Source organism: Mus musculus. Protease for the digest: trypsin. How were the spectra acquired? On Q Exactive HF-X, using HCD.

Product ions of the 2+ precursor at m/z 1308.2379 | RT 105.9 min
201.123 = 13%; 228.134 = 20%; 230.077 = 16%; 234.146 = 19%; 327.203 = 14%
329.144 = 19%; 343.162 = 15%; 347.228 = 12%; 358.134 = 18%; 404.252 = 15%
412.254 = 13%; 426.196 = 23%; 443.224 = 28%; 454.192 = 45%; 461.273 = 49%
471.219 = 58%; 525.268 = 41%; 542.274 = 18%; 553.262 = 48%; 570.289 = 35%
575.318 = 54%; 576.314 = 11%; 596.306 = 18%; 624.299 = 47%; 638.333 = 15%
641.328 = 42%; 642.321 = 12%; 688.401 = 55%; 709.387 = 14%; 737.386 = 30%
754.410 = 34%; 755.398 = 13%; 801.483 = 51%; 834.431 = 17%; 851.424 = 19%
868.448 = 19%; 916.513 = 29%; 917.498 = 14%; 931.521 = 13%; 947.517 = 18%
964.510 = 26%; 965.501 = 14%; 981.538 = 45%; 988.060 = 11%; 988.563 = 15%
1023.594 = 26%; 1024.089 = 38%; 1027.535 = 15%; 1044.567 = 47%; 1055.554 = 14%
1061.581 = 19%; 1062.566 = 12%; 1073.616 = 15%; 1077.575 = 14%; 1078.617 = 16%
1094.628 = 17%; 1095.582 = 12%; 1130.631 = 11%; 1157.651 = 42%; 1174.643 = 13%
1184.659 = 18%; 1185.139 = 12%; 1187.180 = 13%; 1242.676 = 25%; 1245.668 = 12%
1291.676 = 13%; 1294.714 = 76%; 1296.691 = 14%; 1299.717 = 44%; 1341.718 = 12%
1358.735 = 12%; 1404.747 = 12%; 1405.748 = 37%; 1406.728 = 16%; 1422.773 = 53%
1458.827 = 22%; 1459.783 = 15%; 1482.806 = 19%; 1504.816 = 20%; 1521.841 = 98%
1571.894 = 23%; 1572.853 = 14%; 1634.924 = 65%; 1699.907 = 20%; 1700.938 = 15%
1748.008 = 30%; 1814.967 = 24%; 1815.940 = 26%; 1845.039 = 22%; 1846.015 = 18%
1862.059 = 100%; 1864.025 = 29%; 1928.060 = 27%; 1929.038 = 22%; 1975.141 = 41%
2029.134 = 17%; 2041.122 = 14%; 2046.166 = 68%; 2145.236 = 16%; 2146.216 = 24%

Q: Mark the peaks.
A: int(LS) at 201.123, int(NL) at 228.134, int(DN) at 230.077, y2 at 234.146, int(NLV) at 327.203, int(DNL) at 343.162, y3 at 347.228, b4 at 358.134, y4 at 404.252, int(AINL) at 412.254, a5 at 443.224, b5-NH3 at 454.192, y5 at 461.273, b5 at 471.219, b6-NH3 at 553.262, b6 at 570.289, y6 at 575.318, b7-NH3 at 624.299, b7 at 641.328, y7 at 688.401, b8-NH3 at 737.386, b8 at 754.410, y8 at 801.483, b9-NH3 at 851.424, b9 at 868.448, y9 at 916.513, y17++ at 931.521, b10-NH3 at 964.510, b10 at 981.538, y18++ at 988.060, y18++ M+1 at 988.563, y19++ at 1023.594, y19++ M+1 at 1024.089, y10-NH3 at 1027.535, y10 at 1044.567, b11 at 1094.628, y11 at 1157.651, y12 at 1294.714, parent-NH3++ at 1299.717, y13-H2O at 1404.747, y13-NH3 at 1405.748, y13 at 1422.773, b14 at 1458.827, y14-NH3 at 1504.816, y14 at 1521.841, b15 at 1571.894, y15 at 1634.924, y16 at 1748.008, b17 at 1814.967, y17-NH3 at 1845.039, y17 at 1862.059, b18 at 1928.060, y18 at 1975.141, y19-NH3 at 2029.134, b19 at 2041.122, y19 at 2046.166, y20 at 2145.236

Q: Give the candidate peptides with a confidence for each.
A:
1. GADNLVAINLIVQHIQDILNGGLSK (0.90)

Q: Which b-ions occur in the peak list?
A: b4, b5, b6, b7, b8, b9, b10, b11, b14, b15, b17, b18 and b19.

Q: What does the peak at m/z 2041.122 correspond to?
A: m/z 2041.122 is identified as b19, representing the first 19 residues (GADNLVAINLIVQHIQDIL), charge 1+.

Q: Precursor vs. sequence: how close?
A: The error is +6.5 ppm relative to the theoretical m/z of 1308.2294.

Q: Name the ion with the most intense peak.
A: The annotation at m/z 1862.059 is y17, which stands for the last 17 residues (NLIVQHIQDILNGGLSK), charge 1+.